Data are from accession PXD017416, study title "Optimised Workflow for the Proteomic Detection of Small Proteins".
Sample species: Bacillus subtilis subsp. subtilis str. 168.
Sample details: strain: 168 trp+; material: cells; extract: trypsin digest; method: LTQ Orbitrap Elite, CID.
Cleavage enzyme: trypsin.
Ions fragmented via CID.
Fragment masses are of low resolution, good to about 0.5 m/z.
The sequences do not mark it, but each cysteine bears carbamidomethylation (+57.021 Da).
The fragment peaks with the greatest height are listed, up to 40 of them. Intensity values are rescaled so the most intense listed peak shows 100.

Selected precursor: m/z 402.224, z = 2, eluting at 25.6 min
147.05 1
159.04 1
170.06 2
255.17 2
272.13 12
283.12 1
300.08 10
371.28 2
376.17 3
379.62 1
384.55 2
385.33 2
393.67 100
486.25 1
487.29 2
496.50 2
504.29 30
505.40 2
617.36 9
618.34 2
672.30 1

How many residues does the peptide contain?
7 residues in total.

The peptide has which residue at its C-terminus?
Lysine, written K.

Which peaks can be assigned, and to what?
147.05: y1 | 272.13: a2 | 300.08: b2 | 376.17: y4 | 393.67: p-H2O++ | 487.29: y5-NH3 | 504.29: y5 | 505.40: y5 13C | 617.36: y6 | 618.34: y6 13C

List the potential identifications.
WLQTGAK (prob. 0.99)

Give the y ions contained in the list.
y1, y4, y5 and y6.

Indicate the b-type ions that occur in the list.
b2.

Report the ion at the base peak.
The peak at m/z 393.67 comes from p-H2O++, that is, the whole peptide after loss of water.